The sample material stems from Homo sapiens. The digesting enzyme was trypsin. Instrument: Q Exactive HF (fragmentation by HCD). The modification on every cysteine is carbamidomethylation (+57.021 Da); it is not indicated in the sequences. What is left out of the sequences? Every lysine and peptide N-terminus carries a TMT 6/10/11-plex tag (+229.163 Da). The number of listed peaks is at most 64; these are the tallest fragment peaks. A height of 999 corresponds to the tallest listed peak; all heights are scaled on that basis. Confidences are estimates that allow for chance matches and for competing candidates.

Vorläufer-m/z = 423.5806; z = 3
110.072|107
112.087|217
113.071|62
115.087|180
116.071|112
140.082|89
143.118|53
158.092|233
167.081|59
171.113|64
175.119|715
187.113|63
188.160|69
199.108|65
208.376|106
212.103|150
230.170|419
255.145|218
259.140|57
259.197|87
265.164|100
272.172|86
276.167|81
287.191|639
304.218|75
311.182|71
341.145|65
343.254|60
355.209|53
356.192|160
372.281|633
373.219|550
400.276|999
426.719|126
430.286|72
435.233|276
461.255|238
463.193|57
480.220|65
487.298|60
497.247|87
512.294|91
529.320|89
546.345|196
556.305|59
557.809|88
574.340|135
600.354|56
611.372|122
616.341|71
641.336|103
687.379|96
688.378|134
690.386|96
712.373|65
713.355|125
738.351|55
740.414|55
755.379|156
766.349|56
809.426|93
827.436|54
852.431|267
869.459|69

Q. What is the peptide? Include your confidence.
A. GIPNERPTR (prob. 0.99)

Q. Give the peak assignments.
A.
R-NH3 immonium	112.087
y1-NH3	158.092
int(PT-CO)	171.113
y1	175.119
y3 2+	187.113
int(PT)	199.108
int(PN)	212.103
whole tag	230.170
y2-NH3	259.140
a1	259.197
y4 2+	265.164
y2	276.167
b1	287.191
int(PNE)	341.145
y3-H2O	355.209
y3-NH3	356.192
a2	372.281
y3	373.219
b2	400.276
y7-NH3 2+	426.719
y7 2+	435.233
int(PNER)	497.247
y4-NH3	512.294
y4	529.320
b4	611.372
y5-NH3	641.336
b5	740.414
y6-NH3	755.379
y7-NH3	852.431
y7	869.459

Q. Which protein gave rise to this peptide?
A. Enhancer of mRNA-decapping protein 3 (EDC3, Q96F86), residues 235 to 243.

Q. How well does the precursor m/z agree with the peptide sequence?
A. The theoretical value, m/z 423.5806, yields a relative error of 0.0 ppm.

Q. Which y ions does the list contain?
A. y1, y2, y3, y4 and y7.

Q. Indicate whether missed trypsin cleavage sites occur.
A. Zero.